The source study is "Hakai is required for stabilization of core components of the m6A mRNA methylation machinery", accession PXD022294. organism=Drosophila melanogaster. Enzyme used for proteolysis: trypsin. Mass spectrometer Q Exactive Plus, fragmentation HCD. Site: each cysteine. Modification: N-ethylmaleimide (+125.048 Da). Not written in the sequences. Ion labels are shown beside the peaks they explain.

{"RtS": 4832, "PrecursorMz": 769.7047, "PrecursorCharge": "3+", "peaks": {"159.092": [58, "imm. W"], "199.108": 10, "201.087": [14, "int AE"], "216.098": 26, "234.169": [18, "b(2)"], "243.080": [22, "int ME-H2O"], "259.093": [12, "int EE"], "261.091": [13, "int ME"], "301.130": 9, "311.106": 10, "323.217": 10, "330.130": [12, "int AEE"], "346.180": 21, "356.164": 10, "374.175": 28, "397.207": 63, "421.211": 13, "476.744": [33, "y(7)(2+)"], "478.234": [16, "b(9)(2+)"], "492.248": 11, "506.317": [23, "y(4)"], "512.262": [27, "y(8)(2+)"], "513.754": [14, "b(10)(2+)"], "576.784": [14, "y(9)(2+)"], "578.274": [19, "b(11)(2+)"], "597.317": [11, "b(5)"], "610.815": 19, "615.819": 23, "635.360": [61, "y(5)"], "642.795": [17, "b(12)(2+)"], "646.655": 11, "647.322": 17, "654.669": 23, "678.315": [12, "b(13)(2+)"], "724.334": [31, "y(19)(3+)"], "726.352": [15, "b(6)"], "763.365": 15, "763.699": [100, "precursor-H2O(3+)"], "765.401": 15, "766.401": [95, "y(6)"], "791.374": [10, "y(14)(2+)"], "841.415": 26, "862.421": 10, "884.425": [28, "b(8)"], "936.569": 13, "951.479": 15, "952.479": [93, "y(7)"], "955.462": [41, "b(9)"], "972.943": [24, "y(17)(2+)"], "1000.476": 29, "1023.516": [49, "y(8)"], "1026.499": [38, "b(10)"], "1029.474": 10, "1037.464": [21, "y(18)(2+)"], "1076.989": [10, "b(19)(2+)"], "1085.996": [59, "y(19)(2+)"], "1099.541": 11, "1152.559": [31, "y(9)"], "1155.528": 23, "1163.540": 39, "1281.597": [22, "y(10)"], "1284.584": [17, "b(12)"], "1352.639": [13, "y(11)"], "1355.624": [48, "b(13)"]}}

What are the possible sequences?
* K(+8)PESFESAAAEEAWMENAR(+10)K(+8) (prob. 0.99)